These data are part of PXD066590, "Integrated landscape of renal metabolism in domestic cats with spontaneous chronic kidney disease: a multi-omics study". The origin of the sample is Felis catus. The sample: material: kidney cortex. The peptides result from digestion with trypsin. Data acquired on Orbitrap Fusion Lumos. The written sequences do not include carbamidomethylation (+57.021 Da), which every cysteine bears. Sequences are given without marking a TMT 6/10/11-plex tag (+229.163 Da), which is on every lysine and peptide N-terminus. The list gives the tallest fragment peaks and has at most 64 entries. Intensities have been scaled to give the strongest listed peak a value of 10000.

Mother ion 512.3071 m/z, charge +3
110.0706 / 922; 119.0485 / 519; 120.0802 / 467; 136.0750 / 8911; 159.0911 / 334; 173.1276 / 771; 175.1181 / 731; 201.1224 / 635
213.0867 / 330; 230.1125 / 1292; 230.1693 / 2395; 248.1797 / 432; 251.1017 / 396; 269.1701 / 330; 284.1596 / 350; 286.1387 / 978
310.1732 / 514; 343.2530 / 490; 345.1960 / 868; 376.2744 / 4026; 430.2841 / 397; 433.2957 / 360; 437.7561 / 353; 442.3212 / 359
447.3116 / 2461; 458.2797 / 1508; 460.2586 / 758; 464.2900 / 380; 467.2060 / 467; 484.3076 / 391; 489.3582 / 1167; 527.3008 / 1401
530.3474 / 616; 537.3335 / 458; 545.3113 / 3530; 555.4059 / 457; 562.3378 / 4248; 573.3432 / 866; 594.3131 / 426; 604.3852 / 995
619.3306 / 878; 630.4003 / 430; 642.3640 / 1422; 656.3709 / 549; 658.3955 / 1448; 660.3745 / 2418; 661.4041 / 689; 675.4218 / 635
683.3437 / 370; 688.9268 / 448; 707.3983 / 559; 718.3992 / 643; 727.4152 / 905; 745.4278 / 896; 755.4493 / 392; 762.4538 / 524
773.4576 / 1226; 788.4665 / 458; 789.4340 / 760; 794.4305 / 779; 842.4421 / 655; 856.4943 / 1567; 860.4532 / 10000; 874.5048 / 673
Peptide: ETLSLTVDAK
Estimated probability: 99%
Close rivals: none
Modified residues: only the fixed ones; Chemical formula: C62[13C]8H121N13[15N]2O22; Calculated mass: 1533.9020 Da; Organism: Felis catus
Labelled peaks:
230.17,intact tag
286.14,VDA internal
376.27,y_1
430.28,y_2-NH3
447.31,y_2
460.26,b_2
545.31,y_3-NH3
562.34,y_3
573.34,b_3
642.36,b_4-H2O
660.37,b_4
661.40,y_4
745.43,y_5-NH3
755.45,b_5-H2O
762.45,y_5
773.46,b_5
856.49,b_6-H2O
874.50,b_6